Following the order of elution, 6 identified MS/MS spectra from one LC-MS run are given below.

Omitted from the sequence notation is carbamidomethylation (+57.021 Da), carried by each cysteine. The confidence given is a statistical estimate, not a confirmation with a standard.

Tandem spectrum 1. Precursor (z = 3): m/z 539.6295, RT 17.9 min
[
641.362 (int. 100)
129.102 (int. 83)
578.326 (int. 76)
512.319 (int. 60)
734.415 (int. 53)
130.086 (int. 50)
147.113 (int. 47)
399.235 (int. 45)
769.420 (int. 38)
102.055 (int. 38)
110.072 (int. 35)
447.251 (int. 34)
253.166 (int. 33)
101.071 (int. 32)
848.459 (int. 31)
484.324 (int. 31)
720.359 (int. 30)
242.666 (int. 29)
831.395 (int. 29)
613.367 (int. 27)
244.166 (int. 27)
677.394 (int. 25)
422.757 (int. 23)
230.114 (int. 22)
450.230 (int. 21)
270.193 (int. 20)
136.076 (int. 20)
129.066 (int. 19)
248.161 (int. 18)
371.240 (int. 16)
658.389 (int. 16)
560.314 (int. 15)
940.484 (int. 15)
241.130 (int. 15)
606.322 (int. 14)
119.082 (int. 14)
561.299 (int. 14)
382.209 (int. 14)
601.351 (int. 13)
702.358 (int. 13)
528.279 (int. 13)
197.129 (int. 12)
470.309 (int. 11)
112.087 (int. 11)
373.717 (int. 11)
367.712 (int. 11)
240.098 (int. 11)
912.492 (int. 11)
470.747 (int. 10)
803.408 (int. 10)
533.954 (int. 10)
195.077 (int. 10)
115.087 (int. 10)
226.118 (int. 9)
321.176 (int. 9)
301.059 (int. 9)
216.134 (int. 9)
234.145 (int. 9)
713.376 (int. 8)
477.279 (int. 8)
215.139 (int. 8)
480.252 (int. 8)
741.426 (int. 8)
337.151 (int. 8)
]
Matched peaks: 147.113 -> y1; 234.145 -> y2; 321.176 -> y3; 477.279 -> y4; 578.326 -> y5; 677.394 -> y6; 734.415 -> y7; 367.712 -> y7^2; 848.459 -> y8; 270.193 -> b2; 399.235 -> b3; 512.319 -> b4; 641.362 -> b5; 769.420 -> b6; 940.484 -> b8; 470.747 -> b8^2; 129.102 -> y1-H2O; 130.086 -> y1-NH3; 216.134 -> y2-H2O; 560.314 -> y5-H2O; 561.299 -> y5-NH3; 480.252 -> y9-NH3^2; 253.166 -> b2-NH3; 382.209 -> b3-NH3; 371.240 -> a3; 484.324 -> a4; 613.367 -> a5; 741.426 -> a6; 912.492 -> a8; 533.954 -> parent-NH3^3; 528.279 -> internal REIE; 101.071 -> immonium Q; 102.055 -> immonium E; 112.087 -> immonium R-NH3
Putative IDs:
1) LREIEQNGVTRSSK (high, 99%)
Formula: C66H117N23O24
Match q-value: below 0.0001
Protein match: Transmembrane and coiled-coil domain protein 3 (Tmcc3, Q8R310)
Species: Mus musculus
Measured neutral mass: 1615.867 Da

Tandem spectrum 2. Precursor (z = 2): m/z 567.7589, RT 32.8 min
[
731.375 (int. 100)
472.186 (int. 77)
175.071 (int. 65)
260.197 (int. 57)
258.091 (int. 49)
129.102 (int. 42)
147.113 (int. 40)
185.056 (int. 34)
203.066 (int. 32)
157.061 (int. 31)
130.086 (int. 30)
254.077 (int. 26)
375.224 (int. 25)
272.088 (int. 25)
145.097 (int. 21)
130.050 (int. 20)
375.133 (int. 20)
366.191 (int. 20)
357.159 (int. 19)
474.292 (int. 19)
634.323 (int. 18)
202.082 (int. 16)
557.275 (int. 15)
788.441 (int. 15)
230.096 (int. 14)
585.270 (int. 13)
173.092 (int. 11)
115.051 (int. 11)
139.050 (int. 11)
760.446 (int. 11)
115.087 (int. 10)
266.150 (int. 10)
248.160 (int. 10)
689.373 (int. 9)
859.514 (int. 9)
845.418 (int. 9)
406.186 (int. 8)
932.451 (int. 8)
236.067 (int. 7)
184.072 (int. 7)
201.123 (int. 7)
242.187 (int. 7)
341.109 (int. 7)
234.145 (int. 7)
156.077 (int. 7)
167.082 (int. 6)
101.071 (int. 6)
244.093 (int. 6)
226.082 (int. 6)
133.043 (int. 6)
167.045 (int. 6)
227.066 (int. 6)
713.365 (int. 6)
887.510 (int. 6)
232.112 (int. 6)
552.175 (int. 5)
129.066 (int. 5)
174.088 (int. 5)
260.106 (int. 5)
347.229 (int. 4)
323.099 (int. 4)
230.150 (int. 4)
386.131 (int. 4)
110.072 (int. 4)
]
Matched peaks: 147.113 -> y1; 260.197 -> y2; 375.224 -> y3; 474.292 -> y4; 634.323 -> y5; 731.375 -> y6; 366.191 -> y6^2; 845.418 -> y7; 932.451 -> y8; 203.066 -> b2; 129.102 -> y1-H2O; 130.086 -> y1-NH3; 242.187 -> y2-H2O; 713.365 -> y6-H2O; 185.056 -> b2-H2O; 272.088 -> b3-H2O; 386.131 -> b4-H2O; 175.071 -> a2; 174.088 -> internal SN-CO; 184.072 -> internal SN-H2O; 202.082 -> internal SN; 230.096 -> internal PC-CO; 232.112 -> internal CV-CO; 258.091 -> internal PC; 260.106 -> internal CV; 357.159 -> internal PCV; 375.133 -> internal CVD; 472.186 -> internal PCVD; 585.270 -> internal PCVDL; 133.043 -> immonium C(cam)
Putative IDs:
1) DSSNPCVDLK (high, 99%)
Formula: C45H75N13O19S
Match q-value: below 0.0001
Measured neutral mass: 1133.503 Da

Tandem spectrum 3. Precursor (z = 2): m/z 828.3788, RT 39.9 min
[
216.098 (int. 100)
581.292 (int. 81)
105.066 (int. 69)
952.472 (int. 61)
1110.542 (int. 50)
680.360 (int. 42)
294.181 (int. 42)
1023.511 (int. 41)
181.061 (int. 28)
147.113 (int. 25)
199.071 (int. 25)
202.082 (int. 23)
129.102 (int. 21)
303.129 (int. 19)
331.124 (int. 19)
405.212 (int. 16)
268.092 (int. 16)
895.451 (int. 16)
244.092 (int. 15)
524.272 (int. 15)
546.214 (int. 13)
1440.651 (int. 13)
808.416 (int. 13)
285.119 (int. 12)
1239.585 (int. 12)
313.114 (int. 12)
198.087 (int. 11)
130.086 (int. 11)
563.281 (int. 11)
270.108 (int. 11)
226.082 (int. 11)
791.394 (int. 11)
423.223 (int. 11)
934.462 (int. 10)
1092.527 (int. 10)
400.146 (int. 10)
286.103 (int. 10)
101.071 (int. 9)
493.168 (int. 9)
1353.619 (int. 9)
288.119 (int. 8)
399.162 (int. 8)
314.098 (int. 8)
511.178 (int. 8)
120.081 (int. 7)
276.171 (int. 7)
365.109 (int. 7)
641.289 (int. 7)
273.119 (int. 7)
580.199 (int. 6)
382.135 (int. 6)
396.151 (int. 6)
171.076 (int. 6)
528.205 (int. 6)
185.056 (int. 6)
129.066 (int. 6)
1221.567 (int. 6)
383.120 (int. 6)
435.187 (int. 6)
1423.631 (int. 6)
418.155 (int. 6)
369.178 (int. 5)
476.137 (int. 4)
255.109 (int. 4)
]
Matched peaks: 147.113 -> y1; 294.181 -> y2; 423.223 -> y3; 524.272 -> y4; 581.292 -> y5; 680.360 -> y6; 808.416 -> y7; 895.451 -> y8; 952.472 -> y9; 1023.511 -> y10; 1110.542 -> y11; 1239.585 -> y12; 1353.619 -> y13; 1440.651 -> y14; 216.098 -> b2; 303.129 -> b3; 546.214 -> b5; 129.102 -> y1-H2O; 130.086 -> y1-NH3; 276.171 -> y2-H2O; 405.212 -> y3-H2O; 563.281 -> y5-H2O; 791.394 -> y7-NH3; 934.462 -> y9-H2O; 1092.527 -> y11-H2O; 1221.567 -> y12-H2O; 1423.631 -> y14-NH3; 198.087 -> b2-H2O; 199.071 -> b2-NH3; 285.119 -> b3-H2O; 286.103 -> b3-NH3; 399.162 -> b4-H2O; 400.146 -> b4-NH3; 528.205 -> b5-H2O; 129.066 -> internal AG; 202.082 -> internal SN; 226.082 -> internal NE-H2O; 244.092 -> internal NE; 255.109 -> internal GSQ-H2O; 270.108 -> internal ESA-H2O; 273.119 -> internal GSQ; 288.119 -> internal ESA; 313.114 -> internal SNE-H2O; 331.124 -> internal SNE; 418.155 -> internal SNES; 435.187 -> internal GTEF; 101.071 -> immonium Q; 120.081 -> immonium F
Putative IDs:
1) SQSNESAGSQVGTEFK (high, 99%)
Formula: C67H106N20O29
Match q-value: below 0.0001
Protein match: E3 SUMO-protein ligase RanBP2 (Ranbp2, Q9ERU9)
Species: Mus musculus
Measured neutral mass: 1654.743 Da

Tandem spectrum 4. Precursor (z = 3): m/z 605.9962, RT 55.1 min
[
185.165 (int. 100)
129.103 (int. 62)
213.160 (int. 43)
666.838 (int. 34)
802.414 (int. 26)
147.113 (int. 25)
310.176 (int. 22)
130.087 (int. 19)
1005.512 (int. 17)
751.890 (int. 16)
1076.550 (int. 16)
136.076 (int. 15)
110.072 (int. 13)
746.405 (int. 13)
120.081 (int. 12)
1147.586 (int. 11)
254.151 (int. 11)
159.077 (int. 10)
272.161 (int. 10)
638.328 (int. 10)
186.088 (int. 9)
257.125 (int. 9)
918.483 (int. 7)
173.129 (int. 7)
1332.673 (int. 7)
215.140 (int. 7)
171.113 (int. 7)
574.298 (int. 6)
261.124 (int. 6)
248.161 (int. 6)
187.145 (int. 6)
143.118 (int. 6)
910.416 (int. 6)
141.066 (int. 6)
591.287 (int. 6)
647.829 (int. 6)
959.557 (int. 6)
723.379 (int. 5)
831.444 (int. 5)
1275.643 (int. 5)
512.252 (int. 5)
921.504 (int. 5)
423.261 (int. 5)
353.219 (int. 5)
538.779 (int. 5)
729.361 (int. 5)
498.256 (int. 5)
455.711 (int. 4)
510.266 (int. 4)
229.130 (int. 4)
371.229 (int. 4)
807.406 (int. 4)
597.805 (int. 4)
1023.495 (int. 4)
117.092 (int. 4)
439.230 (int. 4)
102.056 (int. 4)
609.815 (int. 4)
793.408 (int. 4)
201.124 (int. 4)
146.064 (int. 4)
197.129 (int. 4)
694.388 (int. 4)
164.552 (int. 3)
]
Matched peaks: 147.113 -> y1; 310.176 -> y2; 423.261 -> y3; 694.388 -> y5; 831.444 -> y6; 918.483 -> y7; 1005.512 -> y8; 1076.550 -> y9; 538.779 -> y9^2; 1147.586 -> y10; 574.298 -> y10^2; 609.815 -> y11^2; 1275.643 -> y12; 638.328 -> y12^2; 1332.673 -> y13; 666.838 -> y13^2; 723.379 -> y14^2; 751.890 -> y15^2; 802.414 -> y16^2; 213.160 -> b2; 371.229 -> b4; 129.103 -> y1-H2O; 130.087 -> y1-NH3; 793.408 -> y16-H2O^2; 353.219 -> b4-H2O; 185.165 -> a2; 141.066 -> internal TG-H2O; 143.118 -> internal GL-CO; 159.077 -> internal TG; 171.113 -> internal GL; 186.088 -> internal GGA; 187.145 -> internal LT-CO; 197.129 -> internal LT-H2O; 215.140 -> internal LT; 254.151 -> internal LTG-H2O; 257.125 -> internal GGAA; 272.161 -> internal LTG; 110.072 -> immonium H; 136.076 -> immonium Y
Putative IDs:
1) VLTGLGGAAASSHRDIYK (high, 99%)
Formula: C79H130N24O25
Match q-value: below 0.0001
Protein match: HEAT repeat-containing protein 5B (Heatr5b, Q8C547)
Species: Mus musculus
Measured neutral mass: 1814.967 Da

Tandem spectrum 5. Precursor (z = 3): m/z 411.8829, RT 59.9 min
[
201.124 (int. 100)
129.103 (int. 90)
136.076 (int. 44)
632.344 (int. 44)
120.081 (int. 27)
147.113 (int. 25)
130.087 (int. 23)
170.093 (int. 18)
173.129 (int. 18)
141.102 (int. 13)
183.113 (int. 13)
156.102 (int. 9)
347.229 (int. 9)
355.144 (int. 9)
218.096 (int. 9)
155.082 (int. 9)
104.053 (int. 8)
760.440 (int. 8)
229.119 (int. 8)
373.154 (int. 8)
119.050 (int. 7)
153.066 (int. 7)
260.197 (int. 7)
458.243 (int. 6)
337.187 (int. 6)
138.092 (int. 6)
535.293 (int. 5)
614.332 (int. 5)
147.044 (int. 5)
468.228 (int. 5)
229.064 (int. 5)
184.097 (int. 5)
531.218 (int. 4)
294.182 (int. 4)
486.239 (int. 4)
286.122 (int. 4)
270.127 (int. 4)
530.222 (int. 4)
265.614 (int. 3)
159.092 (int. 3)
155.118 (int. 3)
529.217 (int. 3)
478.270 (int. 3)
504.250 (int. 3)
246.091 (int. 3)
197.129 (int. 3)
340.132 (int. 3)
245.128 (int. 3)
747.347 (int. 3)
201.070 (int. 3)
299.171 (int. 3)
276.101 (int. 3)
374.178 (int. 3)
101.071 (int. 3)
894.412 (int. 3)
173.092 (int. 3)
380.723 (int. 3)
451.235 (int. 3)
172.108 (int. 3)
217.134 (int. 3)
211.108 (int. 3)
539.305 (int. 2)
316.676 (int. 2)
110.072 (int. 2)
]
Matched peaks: 147.113 -> y1; 260.197 -> y2; 347.229 -> y3; 478.270 -> y4; 535.293 -> y5; 632.344 -> y6; 316.676 -> y6^2; 760.440 -> y7; 380.723 -> y7^2; 229.119 -> b2; 129.103 -> y1-H2O; 130.087 -> y1-NH3; 614.332 -> y6-H2O; 211.108 -> b2-H2O; 201.124 -> a2; 276.101 -> internal GMS; 286.122 -> internal PGM; 373.154 -> internal PGMS; 486.239 -> internal PGMSL; 104.053 -> immonium M
Putative IDs:
1) DLNMKPGMSLK (high, 99%)
Formula: C52H92N14O16S2
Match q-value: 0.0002
Protein match: Galectin-2 (Lgals2, Q9CQW5)
Species: Mus musculus
Measured neutral mass: 1232.627 Da

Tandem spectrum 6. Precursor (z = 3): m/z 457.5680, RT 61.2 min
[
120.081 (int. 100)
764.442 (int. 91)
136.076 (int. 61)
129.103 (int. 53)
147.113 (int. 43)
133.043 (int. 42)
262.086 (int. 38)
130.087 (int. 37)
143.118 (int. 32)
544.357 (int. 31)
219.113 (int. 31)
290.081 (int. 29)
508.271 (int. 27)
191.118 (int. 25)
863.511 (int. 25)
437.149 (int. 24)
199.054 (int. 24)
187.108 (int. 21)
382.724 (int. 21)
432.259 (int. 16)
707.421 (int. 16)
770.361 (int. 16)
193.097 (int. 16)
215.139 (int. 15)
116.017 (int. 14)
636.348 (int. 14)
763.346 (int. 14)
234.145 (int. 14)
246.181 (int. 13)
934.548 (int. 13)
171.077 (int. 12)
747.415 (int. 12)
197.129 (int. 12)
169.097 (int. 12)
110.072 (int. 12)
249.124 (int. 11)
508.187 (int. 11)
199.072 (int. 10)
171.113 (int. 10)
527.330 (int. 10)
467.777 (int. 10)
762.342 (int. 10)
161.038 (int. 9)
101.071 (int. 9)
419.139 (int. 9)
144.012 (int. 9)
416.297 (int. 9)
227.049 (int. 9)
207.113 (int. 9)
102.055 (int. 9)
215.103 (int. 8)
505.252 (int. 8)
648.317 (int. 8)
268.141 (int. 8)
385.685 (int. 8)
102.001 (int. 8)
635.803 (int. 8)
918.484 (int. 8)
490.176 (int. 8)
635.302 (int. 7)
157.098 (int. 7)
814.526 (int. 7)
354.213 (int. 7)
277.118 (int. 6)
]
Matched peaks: 147.113 -> y1; 416.297 -> y3; 544.357 -> y4; 707.421 -> y5; 354.213 -> y5^2; 764.442 -> y6; 382.724 -> y6^2; 863.511 -> y7; 432.259 -> y7^2; 934.548 -> y8; 467.777 -> y8^2; 290.081 -> b2; 437.149 -> b3; 508.187 -> b4; 129.103 -> y1-H2O; 130.087 -> y1-NH3; 527.330 -> y4-NH3; 747.415 -> y6-NH3; 419.139 -> b3-H2O; 490.176 -> b4-H2O; 133.043 -> a1; 262.086 -> a2; 143.118 -> internal AV-CO; 157.098 -> internal VG; 171.113 -> internal AV; 191.118 -> internal FA-CO; 219.113 -> internal FA; 249.124 -> internal EF-CO; 277.118 -> internal EF; 505.252 -> internal GYQR; 101.071 -> immonium Q; 102.055 -> immonium E; 120.081 -> immonium F; 136.076 -> immonium Y
Putative IDs:
1) CEFAVGYQRLK (high, 99%)
Formula: C61H95N17O17S
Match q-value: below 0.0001
Protein match: Leucine--tRNA ligase, cytoplasmic (Lars1, Q8BMJ2)
Species: Mus musculus
Measured neutral mass: 1369.682 Da

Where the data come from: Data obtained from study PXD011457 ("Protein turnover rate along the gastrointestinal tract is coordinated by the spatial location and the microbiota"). The material is from Mus musculus. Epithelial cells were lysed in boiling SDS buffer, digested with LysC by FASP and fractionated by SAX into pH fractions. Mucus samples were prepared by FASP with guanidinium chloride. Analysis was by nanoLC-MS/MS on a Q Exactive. The sample: fraction: SAX fraction pH 11. The technique used to fragment the peptides was HCD.